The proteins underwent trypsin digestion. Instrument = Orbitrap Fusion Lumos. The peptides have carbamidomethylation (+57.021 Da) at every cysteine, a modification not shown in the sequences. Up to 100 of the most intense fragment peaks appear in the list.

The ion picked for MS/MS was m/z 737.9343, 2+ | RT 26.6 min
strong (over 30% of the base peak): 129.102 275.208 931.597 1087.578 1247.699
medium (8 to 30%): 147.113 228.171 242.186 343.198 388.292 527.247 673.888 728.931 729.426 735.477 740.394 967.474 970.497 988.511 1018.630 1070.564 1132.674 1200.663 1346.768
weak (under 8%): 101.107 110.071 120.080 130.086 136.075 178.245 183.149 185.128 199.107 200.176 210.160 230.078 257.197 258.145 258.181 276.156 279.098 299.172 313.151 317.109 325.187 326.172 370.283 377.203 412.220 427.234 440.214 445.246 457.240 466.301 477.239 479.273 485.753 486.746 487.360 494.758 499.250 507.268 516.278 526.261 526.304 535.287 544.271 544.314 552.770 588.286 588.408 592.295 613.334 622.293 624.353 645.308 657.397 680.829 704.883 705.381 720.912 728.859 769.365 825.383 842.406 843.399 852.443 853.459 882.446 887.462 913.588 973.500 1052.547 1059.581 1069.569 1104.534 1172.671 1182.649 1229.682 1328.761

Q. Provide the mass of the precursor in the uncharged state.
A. 1473.854 Da, i.e. (m/z − 1.00728) × 2.

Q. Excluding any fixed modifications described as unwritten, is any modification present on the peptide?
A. No modifications to list.

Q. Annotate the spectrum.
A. {"147.113": "y1", "275.208": "y2", "388.292": "y3", "487.360": "y4", "588.408": "y5", "735.477": "y6", "931.597": "y8", "466.301": "y8^2", "1018.630": "y9", "1132.674": "y10", "1247.699": "y11", "624.353": "y11^2", "1346.768": "y12", "673.888": "y12^2", "228.171": "b2", "343.198": "b3", "457.240": "b4", "544.271": "b5", "740.394": "b7", "887.462": "b8", "988.511": "b9", "494.758": "b9^2", "1087.578": "b10", "1200.663": "b11", "1328.761": "b12", "129.102": "y1-H2O", "130.086": "y1-NH3", "257.197": "y2-H2O", "258.181": "y2-NH3", "370.283": "y3-H2O", "913.588": "y8-H2O", "1229.682": "y11-H2O", "210.160": "b2-H2O", "325.187": "b3-H2O", "326.172": "b3-NH3", "440.214": "b4-NH3", "526.261": "b5-H2O", "527.247": "b5-NH3", "970.497": "b9-H2O", "485.753": "b9-H2O^2", "1069.569": "b10-H2O", "535.287": "b10-H2O^2", "1182.649": "b11-H2O", "101.107": "a1", "200.176": "a2", "516.278": "a5", "1059.581": "a10", "1172.671": "a11", "728.931": "precursor-H2O^2", "729.426": "precursor-NH3^2", "230.078": "internal DN", "242.186": "internal IK", "317.109": "internal DNS", "445.246": "internal PVFT", "544.314": "internal PVFTV", "657.397": "internal PVFTVI", "120.080": "Imm-F", "1070.564": "b10-H2O iso1"}

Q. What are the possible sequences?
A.
#1 KVDNSPVFTVIKK - 0.99
Likely interfering peptide: IANAHDFISQTEK (2+, m/z 737.37): b2 185.128, y2 276.156, b3 299.172, y3 377.203, b5 507.268, y5 592.295, b6 622.293, y6 705.381, b7 769.365, y7 852.443, b8 882.446, y8 967.474, y9 1104.534